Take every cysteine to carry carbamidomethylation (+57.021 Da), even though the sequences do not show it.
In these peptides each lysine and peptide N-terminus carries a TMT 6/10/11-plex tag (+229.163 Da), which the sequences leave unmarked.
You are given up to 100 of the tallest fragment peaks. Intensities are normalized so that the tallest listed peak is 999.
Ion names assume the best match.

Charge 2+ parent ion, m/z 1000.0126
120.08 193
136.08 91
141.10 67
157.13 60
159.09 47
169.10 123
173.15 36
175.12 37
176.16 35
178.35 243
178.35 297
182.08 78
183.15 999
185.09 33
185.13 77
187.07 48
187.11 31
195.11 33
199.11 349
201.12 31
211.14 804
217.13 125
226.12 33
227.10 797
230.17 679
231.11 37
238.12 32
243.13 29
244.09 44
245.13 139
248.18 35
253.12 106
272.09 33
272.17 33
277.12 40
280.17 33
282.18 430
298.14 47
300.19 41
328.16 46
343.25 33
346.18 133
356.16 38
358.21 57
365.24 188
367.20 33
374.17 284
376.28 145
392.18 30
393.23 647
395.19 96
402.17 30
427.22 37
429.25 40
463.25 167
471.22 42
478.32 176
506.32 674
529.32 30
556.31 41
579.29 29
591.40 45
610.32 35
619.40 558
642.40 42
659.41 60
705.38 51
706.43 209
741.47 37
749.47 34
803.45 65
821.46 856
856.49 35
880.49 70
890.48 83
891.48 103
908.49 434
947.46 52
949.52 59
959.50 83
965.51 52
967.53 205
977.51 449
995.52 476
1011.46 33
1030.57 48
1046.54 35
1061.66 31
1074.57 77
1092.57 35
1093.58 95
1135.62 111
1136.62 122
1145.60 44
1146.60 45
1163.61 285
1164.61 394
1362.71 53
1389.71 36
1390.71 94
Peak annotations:
* 182.08 = y1 +Y
* 253.12 = y2 +A
* 463.25 = y4 +PL
* 610.32 = y5 +F
* 393.23 = b1 +Y
* 506.32 = b2 +I
* 619.40 = b3 +L
* 706.43 = b4 +S
* 821.46 = b5 +D
* 908.49 = b6 +S
* 995.52 = b7 +S
* 1092.57 = b8 +P
* 1163.61 = b9 +A
* 1389.71 = b11 +PE
* 803.45 = b5-H2O
* 890.48 = b6-H2O
* 977.51 = b7-H2O
* 1074.57 = b8-H2O
* 1145.60 = b9-H2O
* 365.24 = a1
* 478.32 = a2
* 591.40 = a3
* 880.49 = a6
* 967.53 = a7
* 1135.62 = a9
* 282.18 = int PLA
* 298.14 = int APE
* 356.16 = int PEF-H2O
* 358.21 = int FPL
* 374.17 = int PEF
* 395.19 = int PAPE
* 429.25 = int FPLA
* 471.22 = int PEFP
* 120.08 = imm F
* 136.08 = imm Y
* 230.17 = whole tag
* 1136.62 = a9 isotope
* 1146.60 = b9-H2O isotope
* 1164.61 = b9 isotope
Top candidate: YILSDSSPAPEFPLAY
Probability correct: 0.99
Modified residues: only the fixed ones
Molecular formula: C92[13C]4H140N17[15N]O28
Calculated mass: 1998.0189 Da
Error: -4.1 ppm
Intensity explained: 58%
Cleavages seen: 13 of 15
Protein: Carnitine O-palmitoyltransferase 2, mitochondrial (CPT2, P23786)
Precursor neutral mass: 1998.011 Da
Cleavage: one end was not made by the enzyme

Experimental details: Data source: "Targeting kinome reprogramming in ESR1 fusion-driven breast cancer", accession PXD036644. The study covers Homo sapiens and Mus musculus. Recorded for this sample: material: patient-derived xenograft tumor; clinical group: ER-positive breast cancer; fraction: 04. Digest: trypsin. The mass spectrometer used was LTQ Orbitrap, with HCD as the fragmentation method.